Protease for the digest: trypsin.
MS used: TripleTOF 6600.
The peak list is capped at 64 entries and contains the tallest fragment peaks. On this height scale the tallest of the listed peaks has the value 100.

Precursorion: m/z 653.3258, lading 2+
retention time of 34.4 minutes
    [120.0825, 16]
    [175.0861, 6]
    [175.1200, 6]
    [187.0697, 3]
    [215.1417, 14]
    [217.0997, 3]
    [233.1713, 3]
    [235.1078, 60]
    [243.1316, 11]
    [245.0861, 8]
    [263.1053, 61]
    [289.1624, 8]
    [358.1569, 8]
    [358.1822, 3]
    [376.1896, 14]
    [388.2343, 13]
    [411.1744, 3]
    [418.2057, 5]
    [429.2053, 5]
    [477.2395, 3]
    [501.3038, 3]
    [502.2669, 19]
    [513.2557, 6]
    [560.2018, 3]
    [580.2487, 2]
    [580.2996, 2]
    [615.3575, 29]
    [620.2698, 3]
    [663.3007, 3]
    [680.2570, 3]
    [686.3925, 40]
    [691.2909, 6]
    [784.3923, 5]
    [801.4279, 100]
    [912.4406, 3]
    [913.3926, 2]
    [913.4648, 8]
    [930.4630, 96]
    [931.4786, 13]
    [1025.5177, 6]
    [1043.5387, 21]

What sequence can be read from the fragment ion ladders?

With m/z 653.3258 and charge 2+, the precursor has a neutral mass of 1304.637 Da.

From the C-terminus, the y series, with water plus one proton (19.018) as its origin:
y1 175.1200: +156.1022 = R
y2 289.1624: +114.0424 = N
y3 388.2343: +99.0719 = V
y4 502.2669: +114.0326 = N
y5 615.3575: +113.0906 = L/I
y6 686.3925: +71.0350 = A
y7 801.4279: +115.0354 = D
y8 930.4630: +129.0351 = E
y9 1043.5387: +113.0757 = L/I
Gap between the last y ion and the whole peptide (MH+): 262.11 = a gap that could be D + F

Reading from the N-terminal end, the b series starts at a proton (1.007):
b2 263.1053: +262.0980 = a gap that could be D + F, or M + M
b3 376.1896: +113.0843 = L/I
b? 691.2909: +315.1013 = a gap, not read here

The steps fix <gap 262.0980>LEDALNVNR, where a mass stands for residues that they leave open. Read L as L or I.

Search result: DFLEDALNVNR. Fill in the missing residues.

The gap of 262.0980 is DF, calculated 262.095.
The peptide's calculated mass is 1304.636 Da.

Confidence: 99%
Assigned peaks: 801.4279 = y7, 930.4630 = y8, 263.1053 = b2, 235.1078 = a2, 686.3925 = y6, 615.3575 = y5, 1043.5387 = y9, 502.2669 = y4, 120.0825 = immonium F, 376.1896 = b3, 388.2343 = y3, 289.1624 = y2, 175.1200 = y1, 691.2909 = b6, 1025.5177 = y9-H2O, 784.3923 = y7-NH3, 187.0697 = DA internal, 358.1822 = b3-H2O, 663.3007 = a6, 912.4406 = y8-H2O